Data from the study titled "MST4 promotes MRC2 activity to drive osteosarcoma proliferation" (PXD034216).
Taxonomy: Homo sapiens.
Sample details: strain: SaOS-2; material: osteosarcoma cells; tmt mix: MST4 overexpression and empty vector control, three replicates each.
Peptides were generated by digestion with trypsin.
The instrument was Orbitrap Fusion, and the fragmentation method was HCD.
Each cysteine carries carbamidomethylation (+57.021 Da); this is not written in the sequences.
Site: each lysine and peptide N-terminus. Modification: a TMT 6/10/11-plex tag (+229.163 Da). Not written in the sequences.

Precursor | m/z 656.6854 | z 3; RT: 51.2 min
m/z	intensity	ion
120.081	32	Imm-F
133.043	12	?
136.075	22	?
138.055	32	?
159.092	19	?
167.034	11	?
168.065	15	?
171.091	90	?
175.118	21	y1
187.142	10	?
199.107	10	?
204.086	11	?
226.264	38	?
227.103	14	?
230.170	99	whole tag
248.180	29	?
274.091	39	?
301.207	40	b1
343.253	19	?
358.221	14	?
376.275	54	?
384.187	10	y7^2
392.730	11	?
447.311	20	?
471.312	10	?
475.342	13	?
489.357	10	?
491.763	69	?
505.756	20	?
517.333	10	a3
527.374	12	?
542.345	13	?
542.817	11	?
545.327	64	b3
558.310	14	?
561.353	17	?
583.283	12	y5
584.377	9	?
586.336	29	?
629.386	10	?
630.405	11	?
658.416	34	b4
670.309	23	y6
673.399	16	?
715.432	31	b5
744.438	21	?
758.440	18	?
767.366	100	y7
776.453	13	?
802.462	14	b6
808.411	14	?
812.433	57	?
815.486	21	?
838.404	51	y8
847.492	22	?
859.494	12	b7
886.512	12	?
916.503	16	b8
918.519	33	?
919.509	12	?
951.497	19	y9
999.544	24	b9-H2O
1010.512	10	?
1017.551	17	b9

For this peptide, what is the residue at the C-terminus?
Arginine [R].

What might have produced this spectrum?
APFLGSGGTIAPSSFSSR - 99%